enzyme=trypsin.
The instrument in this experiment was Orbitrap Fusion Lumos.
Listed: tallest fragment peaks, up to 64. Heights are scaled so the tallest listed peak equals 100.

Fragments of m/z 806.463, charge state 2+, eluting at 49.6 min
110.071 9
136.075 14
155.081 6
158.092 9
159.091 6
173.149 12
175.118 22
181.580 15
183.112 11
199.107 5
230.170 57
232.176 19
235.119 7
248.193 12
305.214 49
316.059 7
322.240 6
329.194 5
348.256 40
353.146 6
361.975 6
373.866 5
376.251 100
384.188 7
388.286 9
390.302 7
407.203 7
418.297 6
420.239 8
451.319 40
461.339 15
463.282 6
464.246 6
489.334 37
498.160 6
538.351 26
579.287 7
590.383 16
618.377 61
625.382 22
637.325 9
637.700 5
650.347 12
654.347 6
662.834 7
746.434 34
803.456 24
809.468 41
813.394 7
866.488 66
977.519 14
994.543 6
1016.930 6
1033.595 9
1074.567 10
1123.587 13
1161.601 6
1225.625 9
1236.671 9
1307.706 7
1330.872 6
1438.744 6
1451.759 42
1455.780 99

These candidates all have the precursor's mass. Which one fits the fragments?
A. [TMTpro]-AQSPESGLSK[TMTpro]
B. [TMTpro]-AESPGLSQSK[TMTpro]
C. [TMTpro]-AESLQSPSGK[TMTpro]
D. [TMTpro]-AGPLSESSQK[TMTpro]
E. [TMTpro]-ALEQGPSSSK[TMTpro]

E, that is, [TMTpro]-ALEQGPSSSK[TMTpro]. b and y ions that find a matching peak: 6 for A, 6 for B, 4 for C, 4 for D and 15 for E.

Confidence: 0.99
Assignments: 155.081: int. GP | 305.214: intact tag | 348.256: a1 | 376.251: b1 | 451.319: y1 | 461.339: a2 | 489.334: b2 | 538.351: y2 | 590.383: a3 | 618.377: b3 | 625.382: y3 | 746.434: b4 | 803.456: b5 | 809.468: y5 | 866.488: y6 | 977.519: y7-NH3 | 994.543: y7 | 1074.567: b8 | 1123.587: y8 | 1161.601: b9 | 1236.671: y9